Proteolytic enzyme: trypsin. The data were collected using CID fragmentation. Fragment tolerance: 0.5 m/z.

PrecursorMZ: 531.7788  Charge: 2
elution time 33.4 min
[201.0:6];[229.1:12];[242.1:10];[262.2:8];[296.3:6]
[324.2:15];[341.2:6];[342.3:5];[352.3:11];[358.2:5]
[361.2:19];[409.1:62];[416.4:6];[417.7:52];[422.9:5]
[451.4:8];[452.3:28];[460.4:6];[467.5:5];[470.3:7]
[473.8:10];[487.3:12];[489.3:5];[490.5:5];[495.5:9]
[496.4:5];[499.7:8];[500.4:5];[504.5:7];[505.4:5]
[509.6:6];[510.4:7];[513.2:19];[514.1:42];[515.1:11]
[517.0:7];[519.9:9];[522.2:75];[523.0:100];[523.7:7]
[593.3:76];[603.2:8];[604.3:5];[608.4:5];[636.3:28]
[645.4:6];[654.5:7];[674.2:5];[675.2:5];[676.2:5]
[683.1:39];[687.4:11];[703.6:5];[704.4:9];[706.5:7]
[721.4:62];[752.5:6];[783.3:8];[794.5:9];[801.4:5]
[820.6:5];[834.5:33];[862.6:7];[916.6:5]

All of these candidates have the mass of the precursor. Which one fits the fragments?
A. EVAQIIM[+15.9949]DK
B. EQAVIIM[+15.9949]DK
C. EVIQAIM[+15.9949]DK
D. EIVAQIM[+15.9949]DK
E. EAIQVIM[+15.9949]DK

EVIQAIM[+15.9949]DK (C). b and y ions matched to peaks: 10 for A, 7 for B, 15 for C, 11 for D and 9 for E.

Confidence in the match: very strong
Annotated peaks: 262.2 y2 | 409.1 y3 | 522.2 y4 | 593.3 y5 | 721.4 y6 | 361.2 y6^2 | 834.5 y7 | 417.7 y7^2 | 229.1 b2 | 342.3 b3 | 470.3 b4 | 654.5 b6 | 801.4 b7 | 704.4 y6-NH3 | 352.3 y6-H2O^2 | 324.2 b3-H2O | 452.3 b4-H2O | 636.3 b6-H2O | 523.0 parent-H2O^2